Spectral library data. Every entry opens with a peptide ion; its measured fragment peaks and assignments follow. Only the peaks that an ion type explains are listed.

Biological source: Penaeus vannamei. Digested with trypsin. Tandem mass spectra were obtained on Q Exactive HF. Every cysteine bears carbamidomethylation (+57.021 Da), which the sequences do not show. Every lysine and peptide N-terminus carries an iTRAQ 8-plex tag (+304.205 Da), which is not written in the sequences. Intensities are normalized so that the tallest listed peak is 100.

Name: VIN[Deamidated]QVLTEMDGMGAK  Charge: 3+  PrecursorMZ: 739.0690
102.055 13 imm. E
104.053 26 imm. M
231.097 21 int. TE
304.096 13 int. MDG
305.209 22 whole tag
404.279 62 b1
451.315 68 y1
517.363 41 b2
522.354 25 y2
579.374 100 y3
632.390 39 b3
710.419 11 y4
760.448 68 b4
767.437 29 y5
859.516 61 b5
882.465 22 y6
972.602 29 b6
1055.638 12 b7-H2O
1202.687 13 b8
Probability correct: 0.99